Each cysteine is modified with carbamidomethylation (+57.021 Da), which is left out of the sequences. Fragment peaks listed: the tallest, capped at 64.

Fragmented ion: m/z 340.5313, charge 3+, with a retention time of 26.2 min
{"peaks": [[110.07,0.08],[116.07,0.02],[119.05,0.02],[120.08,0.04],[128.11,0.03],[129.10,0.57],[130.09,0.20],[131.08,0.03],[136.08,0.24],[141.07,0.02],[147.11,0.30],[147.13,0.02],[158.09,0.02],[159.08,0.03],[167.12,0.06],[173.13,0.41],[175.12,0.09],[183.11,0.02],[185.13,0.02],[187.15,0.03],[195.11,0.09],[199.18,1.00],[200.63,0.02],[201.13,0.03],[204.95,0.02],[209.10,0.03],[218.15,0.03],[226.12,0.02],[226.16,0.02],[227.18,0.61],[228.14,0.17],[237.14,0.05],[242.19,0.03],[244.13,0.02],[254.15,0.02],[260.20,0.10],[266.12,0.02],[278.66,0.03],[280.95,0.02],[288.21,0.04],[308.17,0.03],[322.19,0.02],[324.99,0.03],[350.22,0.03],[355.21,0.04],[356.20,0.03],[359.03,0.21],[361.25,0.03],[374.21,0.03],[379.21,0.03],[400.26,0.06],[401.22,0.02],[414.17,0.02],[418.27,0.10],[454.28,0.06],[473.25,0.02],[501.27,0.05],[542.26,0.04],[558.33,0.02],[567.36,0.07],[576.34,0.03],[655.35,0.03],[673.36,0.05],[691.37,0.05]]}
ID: SLKDGTGTIK [secure]
PTMs: none | Formula: C43H78N12O16 | Calculated monoisotopic mass: 1018.5659 Da | Backbone bonds with an ion: 8 of 9 | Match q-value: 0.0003 | Measured neutral mass: 1018.572 Da | Stretches of unproven order: S1-L2
What each peak is: 129.10 is y1-H2O+ | 173.13 is a2+ | 147.11 is y1+ | 130.09 is y1-NH3+ | 418.27 is y4+ | 260.20 is y2+ | 400.26 is y4-H2O+ | 691.37 is y7+ | 501.27 is b5+ | 673.36 is y7-H2O+ | 242.19 is y2-H2O+ | 201.13 is b2+ | 576.34 is y6+ | 361.25 is y3+ | 200.63 is y4-H2O++ | 558.33 is y6-H2O+ | 183.11 is b2-H2O+ | 401.22 is y8-H2O++

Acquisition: The biological material was derived from Bombyx mori. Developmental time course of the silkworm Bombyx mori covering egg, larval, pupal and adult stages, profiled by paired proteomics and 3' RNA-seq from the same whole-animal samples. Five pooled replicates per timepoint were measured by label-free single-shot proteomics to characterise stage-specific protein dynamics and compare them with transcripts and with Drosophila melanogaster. Experimental condition: material: whole animal; time: egg, freshly laid (white); stage: egg. The digesting enzyme was trypsin. The mass spectrometer used was Orbitrap Exploris 480, with HCD as the fragmentation method.